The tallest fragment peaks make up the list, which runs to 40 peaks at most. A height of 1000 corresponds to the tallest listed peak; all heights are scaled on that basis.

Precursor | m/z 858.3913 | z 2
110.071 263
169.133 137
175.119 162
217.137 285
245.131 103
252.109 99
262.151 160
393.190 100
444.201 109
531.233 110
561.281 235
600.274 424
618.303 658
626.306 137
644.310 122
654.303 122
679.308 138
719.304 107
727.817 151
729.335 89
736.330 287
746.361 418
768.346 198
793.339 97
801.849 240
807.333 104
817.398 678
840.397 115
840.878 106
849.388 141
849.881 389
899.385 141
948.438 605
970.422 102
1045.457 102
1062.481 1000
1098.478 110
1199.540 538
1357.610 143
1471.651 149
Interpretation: IMNGTHNMAQGPAMSR - 0.99
Modifications: none
Formula: C68H114N24O22S3
Theoretical neutral mass: 1714.7702 Da
Precursor mass error: -1.2 ppm
Intensity explained: 91%
Observed mass: 1714.768 Da
Order not fixed by the main ion series: G4-T5, P12-A13
Interpreted peaks:
mz,ion
175.119,y1
262.151,y2
393.190,y3
561.281,y5
618.303,y6
746.361,y7
817.398,y8
948.438,y9
1062.481,y10
1199.540,y11
600.274,y11++
1357.610,y13
679.308,y13++
1471.651,y14
736.330,y14++
801.849,y15++
245.131,b2
654.303,b6
768.346,b7
899.385,b8
970.422,b9
1098.478,b10
727.817,b14++
729.335,y7-NH3
1045.457,y10-NH3
793.339,y15-NH3++
719.304,b14-NH3++
217.137,a2
626.306,a6
849.388,precursor-H2O++
849.881,precursor-NH3++
252.109,internal-HN
110.071,immonium H

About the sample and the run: The digestion used trypsin. Instrument and fragmentation method: Orbitrap Exploris 480, HCD.